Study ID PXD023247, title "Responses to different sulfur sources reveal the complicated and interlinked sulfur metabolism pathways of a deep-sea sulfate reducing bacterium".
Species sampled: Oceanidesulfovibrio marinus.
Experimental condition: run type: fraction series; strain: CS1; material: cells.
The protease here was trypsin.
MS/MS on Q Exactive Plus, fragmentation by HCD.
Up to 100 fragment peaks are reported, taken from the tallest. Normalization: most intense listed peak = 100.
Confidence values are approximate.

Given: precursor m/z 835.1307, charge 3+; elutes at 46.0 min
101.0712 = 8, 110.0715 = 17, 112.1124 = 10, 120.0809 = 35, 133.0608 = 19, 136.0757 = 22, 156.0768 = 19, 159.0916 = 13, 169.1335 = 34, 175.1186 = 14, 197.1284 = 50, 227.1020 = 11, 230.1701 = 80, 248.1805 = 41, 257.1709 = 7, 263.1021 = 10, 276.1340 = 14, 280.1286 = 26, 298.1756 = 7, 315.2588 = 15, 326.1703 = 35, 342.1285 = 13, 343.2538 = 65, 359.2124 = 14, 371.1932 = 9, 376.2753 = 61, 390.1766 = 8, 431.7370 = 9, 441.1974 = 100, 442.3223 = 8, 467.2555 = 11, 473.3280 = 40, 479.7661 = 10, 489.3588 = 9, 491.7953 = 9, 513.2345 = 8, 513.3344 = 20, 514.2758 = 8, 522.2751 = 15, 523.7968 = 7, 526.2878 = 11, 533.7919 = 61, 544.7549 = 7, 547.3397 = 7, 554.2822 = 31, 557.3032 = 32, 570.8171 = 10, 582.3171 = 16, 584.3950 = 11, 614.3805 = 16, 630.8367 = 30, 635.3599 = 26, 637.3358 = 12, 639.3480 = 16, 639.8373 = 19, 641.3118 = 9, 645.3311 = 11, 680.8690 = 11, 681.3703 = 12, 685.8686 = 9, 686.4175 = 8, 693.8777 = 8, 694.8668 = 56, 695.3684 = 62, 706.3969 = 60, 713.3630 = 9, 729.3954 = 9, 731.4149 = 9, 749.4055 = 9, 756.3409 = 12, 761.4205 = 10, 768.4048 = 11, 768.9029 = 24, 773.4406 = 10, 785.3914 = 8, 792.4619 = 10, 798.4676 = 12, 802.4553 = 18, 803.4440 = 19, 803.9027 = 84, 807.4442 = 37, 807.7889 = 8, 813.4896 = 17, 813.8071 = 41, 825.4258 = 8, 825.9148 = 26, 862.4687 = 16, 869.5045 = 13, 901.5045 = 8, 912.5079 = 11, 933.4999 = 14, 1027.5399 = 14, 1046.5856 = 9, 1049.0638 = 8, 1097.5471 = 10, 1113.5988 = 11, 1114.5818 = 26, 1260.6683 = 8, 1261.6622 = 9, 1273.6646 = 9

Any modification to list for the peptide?
Reportable modification: yes; a TMT 6/10/11-plex tag on the N-terminus, oxidation on M3, oxidation on M16 and a TMT 6/10/11-plex tag on K19.

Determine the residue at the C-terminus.
It is lysine (K).

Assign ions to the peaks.
ion	m/z
y1	376.2753
y2	513.3344
y2++	257.1709
y3	614.3805
y4	761.4205
y5	862.4687
y5++	431.7370
y6	933.4999
y6++	467.2555
y7	1046.5856
y7++	523.7968
b1	343.2538
b4	686.4175
b5	773.4406
b6	901.5045
b10	1273.6646
y5-CH4SO	798.4676
y6-CH4SO	869.5045
y7-CH4SO++	491.7953
b8-H2O	1027.5399
a1	315.2588
Q immonium	101.0712
H immonium	110.0715
tag ion	230.1701

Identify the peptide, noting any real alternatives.
1. (+229.16)-IPM(+15.99)VSQGSIDLAIATM(+15.99)THK(+229.16)	0.99

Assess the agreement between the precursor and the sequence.
Against the calculated m/z of 835.1270, the error is +4.4 ppm.

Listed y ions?
y1, y2, y3, y4, y5, y6 and y7.

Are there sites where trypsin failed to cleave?
No missed cleavages.

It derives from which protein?
Amino acid ABC transporter substrate-binding protein (DQK91_12575, A0A6P1ZHA6), residues 87 to 105.